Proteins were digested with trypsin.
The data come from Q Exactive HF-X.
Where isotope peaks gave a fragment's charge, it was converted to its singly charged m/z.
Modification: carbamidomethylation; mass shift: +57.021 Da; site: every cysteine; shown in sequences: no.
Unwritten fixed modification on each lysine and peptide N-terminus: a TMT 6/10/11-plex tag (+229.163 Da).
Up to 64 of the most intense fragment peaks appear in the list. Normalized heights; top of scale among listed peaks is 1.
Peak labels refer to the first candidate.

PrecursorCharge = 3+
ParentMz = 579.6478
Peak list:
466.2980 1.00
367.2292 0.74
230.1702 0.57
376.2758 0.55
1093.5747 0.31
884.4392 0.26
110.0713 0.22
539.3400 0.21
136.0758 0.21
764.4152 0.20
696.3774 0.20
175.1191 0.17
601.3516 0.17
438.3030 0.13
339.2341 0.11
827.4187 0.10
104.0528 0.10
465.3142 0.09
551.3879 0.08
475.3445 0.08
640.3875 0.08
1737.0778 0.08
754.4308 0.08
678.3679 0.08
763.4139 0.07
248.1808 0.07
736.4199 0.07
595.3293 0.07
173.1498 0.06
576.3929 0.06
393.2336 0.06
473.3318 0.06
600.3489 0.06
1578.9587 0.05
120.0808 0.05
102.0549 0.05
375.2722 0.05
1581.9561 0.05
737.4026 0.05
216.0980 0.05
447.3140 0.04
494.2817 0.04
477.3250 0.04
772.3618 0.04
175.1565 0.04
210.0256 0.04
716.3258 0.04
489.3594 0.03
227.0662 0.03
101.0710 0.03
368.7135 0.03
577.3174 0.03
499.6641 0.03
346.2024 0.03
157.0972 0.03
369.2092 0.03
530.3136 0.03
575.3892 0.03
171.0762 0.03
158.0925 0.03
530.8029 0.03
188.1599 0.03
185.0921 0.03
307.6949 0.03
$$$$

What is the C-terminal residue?
K, lysine.

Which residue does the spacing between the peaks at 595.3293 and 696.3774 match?
Gap of 101.0481 observed, consistent with residue mass 101.0477 for threonine (T).

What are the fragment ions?
376.2758 y1, 539.3400 y2, 640.3875 y3, 754.4308 y4, 393.2336 b1, 494.2817 b2, 595.3293 b3, 696.3774 b4, 827.4187 b5, 884.4392 b6, 736.4199 y4-H2O, 737.4026 y4-NH3, 368.7135 y4-H2O^2, 369.2092 y4-NH3^2, 577.3174 b3-H2O, 678.3679 b4-H2O, 104.0528 immonium M, 136.0758 immonium Y, 230.1702 tag ion

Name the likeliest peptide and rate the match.
YTTTMGVNTYK [99%]

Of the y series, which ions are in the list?
y1, y2, y3 and y4.